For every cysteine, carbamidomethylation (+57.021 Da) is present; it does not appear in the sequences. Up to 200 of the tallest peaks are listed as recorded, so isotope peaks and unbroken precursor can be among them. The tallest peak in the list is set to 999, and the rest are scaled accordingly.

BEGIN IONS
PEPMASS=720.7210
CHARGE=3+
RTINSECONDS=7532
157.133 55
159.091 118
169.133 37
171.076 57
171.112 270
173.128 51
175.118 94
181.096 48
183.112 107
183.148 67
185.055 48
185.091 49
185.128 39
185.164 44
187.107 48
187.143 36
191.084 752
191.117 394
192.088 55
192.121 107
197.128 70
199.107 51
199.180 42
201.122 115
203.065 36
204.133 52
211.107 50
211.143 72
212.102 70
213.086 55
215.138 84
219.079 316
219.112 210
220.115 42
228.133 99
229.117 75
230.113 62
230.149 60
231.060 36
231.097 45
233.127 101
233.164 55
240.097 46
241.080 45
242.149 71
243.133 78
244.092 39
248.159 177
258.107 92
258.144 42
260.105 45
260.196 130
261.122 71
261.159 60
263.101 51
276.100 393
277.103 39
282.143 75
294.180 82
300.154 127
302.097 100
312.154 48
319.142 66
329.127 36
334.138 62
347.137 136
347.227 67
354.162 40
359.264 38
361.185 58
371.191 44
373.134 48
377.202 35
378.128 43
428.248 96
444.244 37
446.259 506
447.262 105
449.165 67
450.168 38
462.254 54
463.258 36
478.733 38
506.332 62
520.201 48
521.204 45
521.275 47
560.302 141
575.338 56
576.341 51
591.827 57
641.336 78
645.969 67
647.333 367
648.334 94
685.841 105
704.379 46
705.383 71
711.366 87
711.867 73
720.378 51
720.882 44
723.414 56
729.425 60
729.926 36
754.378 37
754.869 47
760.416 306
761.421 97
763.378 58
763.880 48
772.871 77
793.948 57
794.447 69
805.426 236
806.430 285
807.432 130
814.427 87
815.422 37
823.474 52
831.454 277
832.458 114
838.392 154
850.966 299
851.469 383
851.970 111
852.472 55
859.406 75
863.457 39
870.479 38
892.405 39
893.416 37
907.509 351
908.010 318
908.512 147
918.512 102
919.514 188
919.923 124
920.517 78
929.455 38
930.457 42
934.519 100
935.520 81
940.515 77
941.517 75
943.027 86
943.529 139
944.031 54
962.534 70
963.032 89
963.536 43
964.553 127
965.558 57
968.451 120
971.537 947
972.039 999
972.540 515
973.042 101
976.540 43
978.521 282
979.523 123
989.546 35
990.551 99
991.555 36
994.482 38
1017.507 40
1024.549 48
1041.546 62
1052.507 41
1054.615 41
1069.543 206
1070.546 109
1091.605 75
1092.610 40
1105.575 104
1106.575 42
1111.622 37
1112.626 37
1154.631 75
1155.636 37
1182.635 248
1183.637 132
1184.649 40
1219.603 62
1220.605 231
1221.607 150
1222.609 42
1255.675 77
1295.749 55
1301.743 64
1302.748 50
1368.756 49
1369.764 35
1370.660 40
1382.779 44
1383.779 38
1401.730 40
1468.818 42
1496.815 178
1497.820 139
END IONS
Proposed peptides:
#1 SMGALNERPIIFALSNPTTK, probability 99%
Mods: none; Mass error: +0.1 ppm; Share of listed intensity explained: 62%; Cleavages seen: 16 of 19; Protein match: Malic enzyme (ME2, A0A671UBY2); Protein positions: 408-427; Protein's organism: Sparus aurata; Observed mass: 2159.141 Da; Order not shown by the fragments: S1-M2, P17-T18, T19-K20
Labelled peaks: 157.133 (internal AL-CO); 171.112 (internal PT-CO); 173.128 (internal LS-CO); 181.096 (internal PT-H2O); 183.112 (internal LS-H2O); 183.148 (internal PI-CO); 185.128 (internal AL); 191.084 (a2); 191.117 (internal FA-CO); 192.088 (a2 isotope); 192.121 (internal FA-CO isotope); 199.107 (internal PT); 201.122 (internal LS); 211.143 (internal PI); 212.102 (internal NP); 219.079 (b2); 219.112 (internal FA); 220.115 (internal FA isotope); 228.133 (internal LN); 230.149 (y2-H2O); 233.164 (internal IF-CO); 242.149 (internal GAL); 244.092 (internal NE); 248.159 (y2); 260.105 (internal MGA); 261.159 (internal IF); 276.100 (b3); 277.103 (b3 isotope); 282.143 (internal PTT-H2O); 300.154 (internal PTT); 319.142 (a4); 329.127 (b4-H2O); 347.137 (b4); 428.248 (y4-H2O); 446.259 (y4); 447.262 (y4 isotope); 478.733 (b9²⁺); 560.302 (y5); 647.333 (y6); 648.334 (y6 isotope); 729.425 (y13²⁺); 729.926 (y13²⁺ isotope); 760.416 (y7); 761.421 (y7 isotope); 793.948 (y14²⁺); 794.447 (y14²⁺ isotope); 814.427 (y8-NH3); 831.454 (y8); 832.458 (y8 isotope); 850.966 (y15²⁺); 851.469 (y15²⁺ isotope); 851.970 (y15²⁺ 2nd isotope); 852.472 (y15²⁺ 3rd isotope); 859.406 (b8); 907.509 (y16²⁺); 908.010 (y16²⁺ isotope); 908.512 (y16²⁺ 2nd isotope); 934.519 (y17-NH3²⁺); 943.027 (y17²⁺); 943.529 (y17²⁺ isotope); 944.031 (y17²⁺ 2nd isotope); 962.534 (y18-H2O²⁺); 963.032 (y18-H2O²⁺ isotope); 963.536 (y18-H2O²⁺ 2nd isotope); 971.537 (y18²⁺); 972.039 (y18²⁺ isotope); 972.540 (y18²⁺ 2nd isotope); 973.042 (y18²⁺ 3rd isotope); 978.521 (y9); 979.523 (y9 isotope); 1041.546 (a10); 1052.507 (b10-NH3); 1069.543 (b10); 1070.546 (b10 isotope); 1091.605 (y10); 1092.610 (y10 isotope); 1154.631 (a11); 1155.636 (a11 isotope); 1182.635 (b11); 1183.637 (b11 isotope); 1184.649 (b11 2nd isotope); 1301.743 (y12); 1302.748 (y12 isotope)

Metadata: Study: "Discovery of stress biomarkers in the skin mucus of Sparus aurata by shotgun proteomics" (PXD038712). Sample from Sparus aurata. Sample conditions: material: skin mucus; treatment: hypoxia. For digestion, trypsin was used. Instrument = Q Exactive.